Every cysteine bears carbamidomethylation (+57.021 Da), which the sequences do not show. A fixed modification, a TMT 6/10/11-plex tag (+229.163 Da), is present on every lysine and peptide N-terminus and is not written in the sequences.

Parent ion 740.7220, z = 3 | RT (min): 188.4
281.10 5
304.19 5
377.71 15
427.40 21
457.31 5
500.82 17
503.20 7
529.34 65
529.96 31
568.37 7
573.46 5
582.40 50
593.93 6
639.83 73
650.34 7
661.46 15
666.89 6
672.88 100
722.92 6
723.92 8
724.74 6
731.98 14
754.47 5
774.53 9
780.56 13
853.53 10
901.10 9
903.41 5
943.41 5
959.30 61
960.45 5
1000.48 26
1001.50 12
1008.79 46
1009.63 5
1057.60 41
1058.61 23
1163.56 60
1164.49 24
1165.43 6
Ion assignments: 304.19 = y2+, 500.82 = b8++, 529.34 = y7++, 573.46 = b9-H2O++, 582.40 = b9++, 639.83 = y9++, 650.34 = b11-H2O++, 661.46 = y3+, 723.92 = b12++, 774.53 = y4+, 780.56 = b13++, 943.41 = b7+, 959.30 = b14++, 1000.48 = b8+, 1001.50 = b8+ M+1, 1008.79 = b15++, 1057.60 = y7+, 1058.61 = y7+ M+1, 1163.56 = b9+, 1164.49 = b9+ M+1
Likeliest peptide: VSPDGEEGYPGELKVW
Confidence: 0.99
Competing matches: none
PTMs: only the fixed ones | Theoretical neutral mass: 2219.1516 Da | Bond coverage: 7 of 15 | Cleavage: one end was not made by the enzyme | Order taken from the database: V1-E7, P10-E12

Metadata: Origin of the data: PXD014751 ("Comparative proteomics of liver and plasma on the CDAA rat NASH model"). Sample species: Rattus norvegicus. Experimental condition: strain: Han Wistar (RjHan:WI); time: 12 weeks on diet; diet: CDAA and CSAA animals mixed in one TMT plex. The protease here was trypsin. MS2 spectra: CID, acquired on Orbitrap Fusion Lumos. Expect fragment mass errors of up to 0.5 m/z.